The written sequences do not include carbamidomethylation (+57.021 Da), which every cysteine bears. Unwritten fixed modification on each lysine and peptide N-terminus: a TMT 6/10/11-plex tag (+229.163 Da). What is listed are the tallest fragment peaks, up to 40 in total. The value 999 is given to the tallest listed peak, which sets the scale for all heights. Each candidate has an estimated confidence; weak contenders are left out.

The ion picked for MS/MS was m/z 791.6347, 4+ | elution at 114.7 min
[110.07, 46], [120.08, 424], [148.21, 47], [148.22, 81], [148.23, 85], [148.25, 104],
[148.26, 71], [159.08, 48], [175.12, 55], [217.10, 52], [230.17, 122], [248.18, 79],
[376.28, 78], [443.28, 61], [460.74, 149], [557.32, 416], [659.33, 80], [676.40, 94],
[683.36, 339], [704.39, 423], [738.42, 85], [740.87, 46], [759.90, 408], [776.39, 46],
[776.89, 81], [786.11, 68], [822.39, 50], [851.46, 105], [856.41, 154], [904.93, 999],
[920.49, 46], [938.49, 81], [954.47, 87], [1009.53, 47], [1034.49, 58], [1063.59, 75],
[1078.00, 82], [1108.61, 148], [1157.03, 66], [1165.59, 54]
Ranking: {"AAANFFSASCVPCADGKEYPNLCR": 0.99}
PTMs: only the fixed ones
Monoisotopic mass: 3162.5091 Da
Explained intensity: 71%
Cleavages seen: 16 of 23
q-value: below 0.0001
From protein: Lactotransferrin (LTF, A0ABI7ZHK1)
Precursor neutral mass: 3162.510 Da
Stretches of unproven order: A1-A3, G16-E18, P20-C23
Annotated peaks:
[110.07, 46] [n/a], [120.08, 424] [imm F], [148.21, 47] [n/a], [148.22, 81] [n/a], [148.23, 85] [n/a], [148.25, 104] [n/a],
[148.26, 71] [n/a], [159.08, 48] [int(SA)], [175.12, 55] [y1], [217.10, 52] [n/a], [230.17, 122] [whole tag], [248.18, 79] [n/a],
[376.28, 78] [n/a], [443.28, 61] [b3], [460.74, 149] [n/a], [557.32, 416] [b4], [659.33, 80] [y5], [676.40, 94] [a5],
[683.36, 339] [y9²⁺], [704.39, 423] [b5], [738.42, 85] [n/a], [740.87, 46] [y10²⁺], [759.90, 408] [n/a], [776.39, 46] [y11²⁺],
[776.89, 81] [y11²⁺ isotope], [786.11, 68] [n/a], [822.39, 50] [y6], [851.46, 105] [b6], [856.41, 154] [y12²⁺], [904.93, 999] [y13²⁺],
[920.49, 46] [b7-H2O], [938.49, 81] [b7], [954.47, 87] [y14²⁺], [1009.53, 47] [b8], [1034.49, 58] [y15²⁺], [1063.59, 75] [n/a],
[1078.00, 82] [y16²⁺], [1108.61, 148] [n/a], [1157.03, 66] [y18²⁺], [1165.59, 54] [n/a]

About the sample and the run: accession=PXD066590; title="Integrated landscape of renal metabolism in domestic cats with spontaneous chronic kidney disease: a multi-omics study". Sample organism: Felis catus. Sample conditions: material: kidney medulla. Digestion was done with trypsin. Analysis was carried out on Orbitrap Fusion Lumos.